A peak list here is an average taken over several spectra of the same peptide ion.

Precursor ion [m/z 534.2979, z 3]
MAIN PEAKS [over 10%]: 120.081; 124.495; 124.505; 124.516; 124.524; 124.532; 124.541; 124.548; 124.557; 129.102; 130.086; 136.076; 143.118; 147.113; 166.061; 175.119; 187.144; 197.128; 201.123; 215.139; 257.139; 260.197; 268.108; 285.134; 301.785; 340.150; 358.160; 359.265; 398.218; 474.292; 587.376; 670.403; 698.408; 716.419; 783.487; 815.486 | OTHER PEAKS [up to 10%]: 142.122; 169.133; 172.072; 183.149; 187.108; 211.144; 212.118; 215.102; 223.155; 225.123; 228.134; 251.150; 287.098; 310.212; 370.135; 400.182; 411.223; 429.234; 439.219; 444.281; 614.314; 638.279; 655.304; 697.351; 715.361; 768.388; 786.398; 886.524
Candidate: LTLNGDTAVELDVLK (99%)
Molecular formula: C70H121N17O25 | Intensity explained: 41% | Cleavages seen: 10 of 14 | Protein match: Citrate synthase (gltA, P0ABH7) | Position in protein: 8-22 | Organism: Escherichia coli | Stretches of unproven order: L1-T2, L3-D6
Peak labels: y1-H2O 129.102; y1-NH3 130.086; y1 147.113; a2 187.144; b2-H2O 197.128; b2 215.139; y2 260.197; int(NGD) 287.098; b3-H2O 310.212; int(ELD-H2O) 340.150; int(ELD) 358.160; y3 359.265; int(LNGD) 400.182; y4 474.292; y5 587.376; b6 614.314; b7-H2O 697.351; y6-H2O 698.408; b7 715.361; y6 716.419; b8-H2O 768.388; b8 786.398; y7 815.486; y8 886.524

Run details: The sample was prepared from Escherichia coli. Fragmentation technique: HCD.